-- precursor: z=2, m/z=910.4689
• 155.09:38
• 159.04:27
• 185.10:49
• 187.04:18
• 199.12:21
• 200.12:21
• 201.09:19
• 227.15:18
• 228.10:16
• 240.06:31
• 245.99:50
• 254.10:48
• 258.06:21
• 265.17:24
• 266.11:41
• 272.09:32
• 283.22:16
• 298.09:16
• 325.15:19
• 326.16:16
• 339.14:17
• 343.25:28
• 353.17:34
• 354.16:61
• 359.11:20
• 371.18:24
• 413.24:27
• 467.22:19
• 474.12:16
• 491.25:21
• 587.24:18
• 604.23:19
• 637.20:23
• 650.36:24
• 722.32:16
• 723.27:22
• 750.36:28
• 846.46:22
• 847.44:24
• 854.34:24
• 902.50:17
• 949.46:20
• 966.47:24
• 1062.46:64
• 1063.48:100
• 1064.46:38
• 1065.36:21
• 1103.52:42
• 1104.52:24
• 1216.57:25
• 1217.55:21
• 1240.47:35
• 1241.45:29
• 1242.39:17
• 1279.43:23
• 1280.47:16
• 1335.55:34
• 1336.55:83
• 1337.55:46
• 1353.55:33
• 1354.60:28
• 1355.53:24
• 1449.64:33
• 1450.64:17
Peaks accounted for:
y1: 155.09
y2: 283.22
y3: 354.16
y4: 467.22
y8: 966.47
y9: 1103.52
y10: 1216.57
y12^2+: 722.32
b2: 245.99
b4: 491.25
b5: 604.23
b7: 854.34
b10: 1240.47
b11: 1353.55
y2-H2O: 265.17
y2-NH3: 266.11
y8-NH3: 949.46
b3-H2O: 359.11
b4-NH3: 474.12
b5-NH3: 587.24
b11-H2O: 1335.55
b11-NH3: 1336.55
b12-NH3: 1449.64
y9 isotope: 1104.52
y10 isotope: 1217.55
b10 isotope: 1241.45
b11-NH3 isotope: 1337.55
b11 isotope: 1354.60
b12-NH3 isotope: 1450.64
Possible sequences: {"MNMNILHQEELIAQK(+8)": "firm, 99%"}
PTMs: a heavy SILAC label on K15; Chemical formula: C71[13C]6H130N20[15N]2O24S2; Theoretical neutral mass: 1818.9212 Da; Precursor mass error: +1.1 ppm; Bonds covered: 11 of 14; From protein: SURP and G-patch domain-containing protein 1 (SUGP1, Q8IWZ8); Residues: 28-42; Protein's organism: Homo sapiens; Order taken from the database: M1-N2, Q8-E10

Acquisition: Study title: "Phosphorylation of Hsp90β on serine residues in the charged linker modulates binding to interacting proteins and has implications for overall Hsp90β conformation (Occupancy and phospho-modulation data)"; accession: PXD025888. Sample source (organism): Homo sapiens. MS used: Orbitrap Fusion. The fragment scans are low resolution (about ±0.5 m/z).